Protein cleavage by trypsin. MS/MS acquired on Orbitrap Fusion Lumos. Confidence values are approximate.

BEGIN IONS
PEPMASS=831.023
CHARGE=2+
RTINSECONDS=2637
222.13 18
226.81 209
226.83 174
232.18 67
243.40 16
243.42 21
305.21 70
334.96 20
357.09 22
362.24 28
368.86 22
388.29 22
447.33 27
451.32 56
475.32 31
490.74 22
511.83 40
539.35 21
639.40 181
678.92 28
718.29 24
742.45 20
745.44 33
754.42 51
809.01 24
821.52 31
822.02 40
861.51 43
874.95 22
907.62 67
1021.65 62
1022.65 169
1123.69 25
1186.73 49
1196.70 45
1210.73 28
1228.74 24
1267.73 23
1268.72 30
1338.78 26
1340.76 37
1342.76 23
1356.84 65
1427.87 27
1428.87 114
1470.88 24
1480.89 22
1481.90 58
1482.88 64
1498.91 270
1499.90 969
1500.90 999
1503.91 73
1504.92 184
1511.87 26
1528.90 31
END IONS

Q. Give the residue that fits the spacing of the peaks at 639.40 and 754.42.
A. Here the gap is 115.02, a match for aspartate (D) with its residue mass of 115.03.

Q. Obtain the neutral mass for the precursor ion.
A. It comes to 1660.031 Da, via (m/z − 1.00728) × 2.

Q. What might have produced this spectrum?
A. [TMTpro]-GLK[TMTpro]DTSK[TMTpro]
Chance of being right: 99%
Could also be: none

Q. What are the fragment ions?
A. 305.21 intact tag | 362.24 b1 | 447.33 a2 | 451.32 y1 | 475.32 b2 | 511.83 b4^2+ | 639.40 y3 | 754.42 y4 | 822.02 p-H2O^2+ | 907.62 b3 | 1022.65 b4 | 1123.69 b5 | 1186.73 y5 | 1210.73 b6

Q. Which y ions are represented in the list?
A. y1, y3, y4 and y5.

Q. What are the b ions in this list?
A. b1, b2, b3, b4, b5 and b6.

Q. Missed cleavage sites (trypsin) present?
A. 1 missed, following K3.

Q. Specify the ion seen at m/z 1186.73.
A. The annotation at m/z 1186.73 is y5, which stands for the last 5 residues (KDTSK), charge 1+.